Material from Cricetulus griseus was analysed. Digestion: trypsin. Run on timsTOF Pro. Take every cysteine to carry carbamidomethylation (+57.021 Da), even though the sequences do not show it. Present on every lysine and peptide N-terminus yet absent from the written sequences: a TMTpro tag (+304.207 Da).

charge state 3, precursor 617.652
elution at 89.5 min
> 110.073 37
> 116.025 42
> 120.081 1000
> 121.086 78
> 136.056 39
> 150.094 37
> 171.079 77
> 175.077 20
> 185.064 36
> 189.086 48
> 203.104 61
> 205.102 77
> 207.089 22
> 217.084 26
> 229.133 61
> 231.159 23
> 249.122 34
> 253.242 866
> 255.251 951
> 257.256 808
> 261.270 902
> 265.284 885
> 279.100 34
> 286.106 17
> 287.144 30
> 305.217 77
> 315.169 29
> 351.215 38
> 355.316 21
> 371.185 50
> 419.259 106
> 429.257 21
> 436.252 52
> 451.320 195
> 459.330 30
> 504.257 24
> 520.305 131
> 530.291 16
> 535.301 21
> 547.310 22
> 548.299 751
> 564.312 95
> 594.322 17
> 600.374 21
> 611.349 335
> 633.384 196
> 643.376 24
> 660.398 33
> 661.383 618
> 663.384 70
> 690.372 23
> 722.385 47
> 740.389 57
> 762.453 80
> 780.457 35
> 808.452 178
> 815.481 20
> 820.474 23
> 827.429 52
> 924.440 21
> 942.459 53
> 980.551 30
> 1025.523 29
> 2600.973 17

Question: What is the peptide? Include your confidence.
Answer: NEIFTDSECK, 99%

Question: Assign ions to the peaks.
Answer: [(120.081, "immonium F"), (548.299, "b2"), (661.383, "b3"), (611.349, "y2"), (633.384, "a3"), (451.320, "y1"), (808.452, "b4"), (520.305, "a2"), (419.259, "b1"), (121.086, "immonium F M+1"), (305.217, "tag ion"), (740.389, "y3"), (942.459, "y5"), (827.429, "y4"), (722.385, "y3-H2O"), (780.457, "a4"), (643.376, "b3-H2O"), (924.440, "y5-H2O"), (594.322, "y2-NH3"), (530.291, "b2-H2O")]

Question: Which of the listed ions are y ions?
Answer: y1, y2, y3, y4 and y5.